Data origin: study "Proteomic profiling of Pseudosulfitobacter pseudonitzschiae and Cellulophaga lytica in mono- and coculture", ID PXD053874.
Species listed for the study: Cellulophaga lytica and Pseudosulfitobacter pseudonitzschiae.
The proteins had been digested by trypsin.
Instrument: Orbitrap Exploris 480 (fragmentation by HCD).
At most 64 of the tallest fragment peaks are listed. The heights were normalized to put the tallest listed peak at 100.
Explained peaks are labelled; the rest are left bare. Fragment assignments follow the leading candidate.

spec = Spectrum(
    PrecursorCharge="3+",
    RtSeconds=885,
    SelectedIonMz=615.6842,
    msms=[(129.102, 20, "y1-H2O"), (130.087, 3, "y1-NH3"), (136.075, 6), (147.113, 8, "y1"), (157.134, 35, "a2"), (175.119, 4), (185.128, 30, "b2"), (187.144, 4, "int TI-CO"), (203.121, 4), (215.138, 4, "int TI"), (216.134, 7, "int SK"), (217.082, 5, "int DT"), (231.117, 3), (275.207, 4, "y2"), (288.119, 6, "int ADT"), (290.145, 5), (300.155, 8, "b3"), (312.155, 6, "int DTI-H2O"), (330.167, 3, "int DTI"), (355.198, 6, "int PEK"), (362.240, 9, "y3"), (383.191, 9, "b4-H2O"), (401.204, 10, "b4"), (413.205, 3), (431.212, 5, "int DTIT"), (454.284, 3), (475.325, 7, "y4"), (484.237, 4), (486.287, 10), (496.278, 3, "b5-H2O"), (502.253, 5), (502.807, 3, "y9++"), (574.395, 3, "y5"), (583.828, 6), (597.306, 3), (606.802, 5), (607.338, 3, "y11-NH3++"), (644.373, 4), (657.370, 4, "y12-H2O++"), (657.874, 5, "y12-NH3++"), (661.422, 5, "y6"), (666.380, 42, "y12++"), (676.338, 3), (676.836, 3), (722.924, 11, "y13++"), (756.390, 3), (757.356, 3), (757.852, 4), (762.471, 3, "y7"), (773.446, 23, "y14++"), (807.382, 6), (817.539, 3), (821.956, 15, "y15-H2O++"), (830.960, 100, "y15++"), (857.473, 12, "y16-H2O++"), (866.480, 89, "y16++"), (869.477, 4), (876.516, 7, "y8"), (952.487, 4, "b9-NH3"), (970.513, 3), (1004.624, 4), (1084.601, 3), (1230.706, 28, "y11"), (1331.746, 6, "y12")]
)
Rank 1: IADTITPEKNTSVISKK
How sure: 0.99
Modifications: none | Formula: C80H141N21O28 | Precursor mass error: +2.9 ppm | Matched intensity: 84% | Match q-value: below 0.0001 | Organism: Cellulophaga lytica | Residues whose order the peaks leave open: P7-E8